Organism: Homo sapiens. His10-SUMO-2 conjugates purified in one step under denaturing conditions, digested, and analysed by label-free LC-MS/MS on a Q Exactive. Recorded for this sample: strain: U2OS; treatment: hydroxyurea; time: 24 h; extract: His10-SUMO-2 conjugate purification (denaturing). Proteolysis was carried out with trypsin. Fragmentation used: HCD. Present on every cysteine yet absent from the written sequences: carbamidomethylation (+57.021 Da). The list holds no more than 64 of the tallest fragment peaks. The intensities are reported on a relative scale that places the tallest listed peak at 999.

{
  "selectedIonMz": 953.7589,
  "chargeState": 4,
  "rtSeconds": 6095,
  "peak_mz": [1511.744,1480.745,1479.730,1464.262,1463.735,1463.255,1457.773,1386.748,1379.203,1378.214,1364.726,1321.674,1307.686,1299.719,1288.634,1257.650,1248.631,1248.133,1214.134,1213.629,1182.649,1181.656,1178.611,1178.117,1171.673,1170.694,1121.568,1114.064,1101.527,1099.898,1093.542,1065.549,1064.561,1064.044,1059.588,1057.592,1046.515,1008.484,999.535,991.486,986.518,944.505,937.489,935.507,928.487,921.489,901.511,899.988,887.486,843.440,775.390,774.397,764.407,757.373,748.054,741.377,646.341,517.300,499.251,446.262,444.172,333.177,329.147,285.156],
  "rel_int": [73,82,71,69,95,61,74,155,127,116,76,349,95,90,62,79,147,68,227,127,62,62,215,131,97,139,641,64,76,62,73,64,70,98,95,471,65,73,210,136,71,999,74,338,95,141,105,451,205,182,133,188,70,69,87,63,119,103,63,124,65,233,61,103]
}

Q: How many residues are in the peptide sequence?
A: Peptide length = 35 residues.

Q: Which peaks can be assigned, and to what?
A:
  333.177 y3
  446.262 y4
  517.300 y5
  646.341 y6
  774.397 y7
  887.486 y8
  944.505 y9
  1057.592 y10
  1299.719 y12
  1386.748 y13
  1457.773 y14
  764.407 b13 2+
  843.440 b15 2+
  899.988 b16 2+
  935.507 b17 2+
  999.535 b18 2+
  1064.044 b19 2+
  1121.568 b20 2+
  748.054 b20 3+
  1178.117 b21 2+
  1213.629 b22 2+
  1321.674 b24 2+
  1378.214 b25 2+
  1463.255 b27 2+
  757.373 b7-H2O
  1248.133 b23-H2O 2+
  1248.631 b23-NH3 2+
  329.147 internal-AQE
  444.172 internal-AQED
  1178.611 b21 2+ isotope
  1214.134 b22 2+ isotope

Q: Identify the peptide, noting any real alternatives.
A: FVAGERDCPRLLLSALAQEDLASEILGLQEAIGEK
Probability correct: 99%
Also possible: none found

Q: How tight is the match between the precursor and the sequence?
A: The deviation from the calculated m/z of 953.7529 is +6.3 ppm.

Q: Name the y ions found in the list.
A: y3, y4, y5, y6, y7, y8, y9, y10, y12, y13 and y14.